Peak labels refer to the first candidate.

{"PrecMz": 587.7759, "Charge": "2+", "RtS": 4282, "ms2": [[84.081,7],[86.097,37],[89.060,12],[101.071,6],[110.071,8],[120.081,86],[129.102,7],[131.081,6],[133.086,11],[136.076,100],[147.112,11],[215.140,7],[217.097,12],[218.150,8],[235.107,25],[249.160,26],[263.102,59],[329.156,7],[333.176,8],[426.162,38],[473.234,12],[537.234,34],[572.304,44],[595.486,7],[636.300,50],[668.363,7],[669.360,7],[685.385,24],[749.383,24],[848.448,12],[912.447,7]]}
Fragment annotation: 136.076 [imm(Y)]; 120.081 [imm(F)]; 263.102 [b2]; 636.300 [y6]; 572.304 [y6-CH4SO]; 426.162 [b3]; 86.097 [imm(L/I)]; 537.234 [y5]; 235.107 [a2]; 749.383 [y7]; 685.385 [y7-CH4SO]; 473.234 [y5-CH4SO]; 848.448 [y8-CH4SO]; 147.112 [y1]; 218.150 [y2]; 333.176 [y3]; 912.447 [y8]; 84.081 [imm(K-NH3)]; 129.102 [y1-H2O]
Shortlist:
#1 FDYIVGM[Oxidation]DAK (confident)
PTMs: oxidation on M7
Monoisotopic mass: 1173.5376 Da
Error: -0.3 ppm
Explained intensity: 84%
Backbone bonds with an ion: 7 of 9
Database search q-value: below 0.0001
Organism: Chlamydomonas reinhardtii
Neutral mass: 1173.537 Da
Stretches of unproven order: F1-D2, G6-M7

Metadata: The sample was sourced from Chlamydomonas reinhardtii. The sample was digested using trypsin. Measurements were performed with Orbitrap Fusion as the instrument.